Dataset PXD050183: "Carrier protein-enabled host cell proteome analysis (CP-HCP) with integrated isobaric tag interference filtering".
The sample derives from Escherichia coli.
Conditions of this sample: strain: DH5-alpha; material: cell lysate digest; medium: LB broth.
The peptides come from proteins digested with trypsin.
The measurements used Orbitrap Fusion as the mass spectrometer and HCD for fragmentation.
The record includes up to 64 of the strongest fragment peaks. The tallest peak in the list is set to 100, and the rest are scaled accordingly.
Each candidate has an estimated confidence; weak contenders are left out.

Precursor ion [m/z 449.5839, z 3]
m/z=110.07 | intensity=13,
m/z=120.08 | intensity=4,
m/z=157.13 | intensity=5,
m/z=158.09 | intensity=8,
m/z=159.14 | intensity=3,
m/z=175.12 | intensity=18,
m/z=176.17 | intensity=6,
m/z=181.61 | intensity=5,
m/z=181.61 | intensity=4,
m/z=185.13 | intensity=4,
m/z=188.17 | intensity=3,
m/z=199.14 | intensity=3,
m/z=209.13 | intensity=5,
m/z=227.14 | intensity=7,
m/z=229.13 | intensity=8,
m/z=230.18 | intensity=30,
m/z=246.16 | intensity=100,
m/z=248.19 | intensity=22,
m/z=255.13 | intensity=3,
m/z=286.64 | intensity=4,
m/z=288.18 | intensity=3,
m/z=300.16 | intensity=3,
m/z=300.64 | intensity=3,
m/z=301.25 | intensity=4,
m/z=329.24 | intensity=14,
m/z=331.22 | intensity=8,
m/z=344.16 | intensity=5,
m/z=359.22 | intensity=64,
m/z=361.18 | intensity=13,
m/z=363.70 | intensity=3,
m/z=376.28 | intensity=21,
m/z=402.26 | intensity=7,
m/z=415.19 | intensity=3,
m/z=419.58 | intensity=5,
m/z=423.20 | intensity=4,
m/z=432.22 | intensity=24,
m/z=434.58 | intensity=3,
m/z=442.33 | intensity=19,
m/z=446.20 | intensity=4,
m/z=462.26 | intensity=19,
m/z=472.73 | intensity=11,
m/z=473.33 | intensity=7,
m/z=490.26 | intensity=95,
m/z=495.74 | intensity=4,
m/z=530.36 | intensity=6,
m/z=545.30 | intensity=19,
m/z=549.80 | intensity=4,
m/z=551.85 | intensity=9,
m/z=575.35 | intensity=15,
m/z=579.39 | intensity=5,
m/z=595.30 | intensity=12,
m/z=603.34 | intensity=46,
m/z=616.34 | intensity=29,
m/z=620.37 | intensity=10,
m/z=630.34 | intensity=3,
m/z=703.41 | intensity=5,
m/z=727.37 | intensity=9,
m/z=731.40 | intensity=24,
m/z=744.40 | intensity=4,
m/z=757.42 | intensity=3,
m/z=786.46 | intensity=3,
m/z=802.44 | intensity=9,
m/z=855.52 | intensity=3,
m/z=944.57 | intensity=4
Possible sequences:
- [TMT6plex]-EMIQALADAR, 0.99
Chemical formula: C54[13C]4H100N15[15N]O18S; Calculated monoisotopic mass: 1345.7227 Da; Precursor error: +5.3 ppm; Bond coverage: 7 of 9; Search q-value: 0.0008; Protein: 1,4-dihydroxy-2-naphthoyl-CoA synthase (menB, P0ABU0); Position in protein: 55-64; Neutral mass: 1345.730 Da
Interpreted peaks: {"157.13": "internal-AL-CO", "158.09": "y1-NH3", "175.12": "y1", "185.13": "internal-AL", "229.13": "y2-NH3", "246.16": "y2", "300.16": "internal-LAD", "344.16": "y3-NH3", "361.18": "y3", "363.70": "y7-H2O++", "415.19": "y4-NH3", "432.22": "y4", "545.30": "y5", "603.34": "b3", "616.34": "y6", "727.37": "y7-NH3", "731.40": "b4", "744.40": "y7", "802.44": "b5"}